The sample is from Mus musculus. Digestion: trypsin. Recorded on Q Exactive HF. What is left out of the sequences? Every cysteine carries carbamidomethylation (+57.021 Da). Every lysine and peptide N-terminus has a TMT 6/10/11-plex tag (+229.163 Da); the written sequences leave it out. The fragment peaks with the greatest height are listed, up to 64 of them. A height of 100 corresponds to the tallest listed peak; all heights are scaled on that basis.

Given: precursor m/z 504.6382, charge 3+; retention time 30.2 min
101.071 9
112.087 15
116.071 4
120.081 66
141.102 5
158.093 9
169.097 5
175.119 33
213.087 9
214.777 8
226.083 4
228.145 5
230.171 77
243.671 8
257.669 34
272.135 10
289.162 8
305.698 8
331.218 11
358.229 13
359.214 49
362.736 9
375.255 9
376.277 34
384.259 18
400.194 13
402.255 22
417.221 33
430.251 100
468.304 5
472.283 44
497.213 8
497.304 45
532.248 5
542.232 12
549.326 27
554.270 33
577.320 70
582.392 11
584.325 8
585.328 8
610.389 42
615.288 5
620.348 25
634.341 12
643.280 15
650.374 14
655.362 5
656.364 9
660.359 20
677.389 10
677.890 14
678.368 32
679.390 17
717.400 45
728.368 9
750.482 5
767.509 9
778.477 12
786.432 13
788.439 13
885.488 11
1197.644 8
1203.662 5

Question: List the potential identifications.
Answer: {"QRLPAPDEK": "99%"}

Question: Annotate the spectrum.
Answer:
230.17 tag ion
497.30 b2-NH3
717.40 y4
610.39 b3-NH3
376.28 y1
257.67 b2++
620.35 y3
112.09 immonium R-NH3
788.44 y5
358.23 b1
778.48 b5-NH3
885.49 y6
101.07 immonium Q
362.74 b4++
305.70 b3-NH3++

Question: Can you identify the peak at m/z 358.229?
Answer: The peak at m/z 358.229 belongs to b1, i.e. the first residue (Q), charge 1+.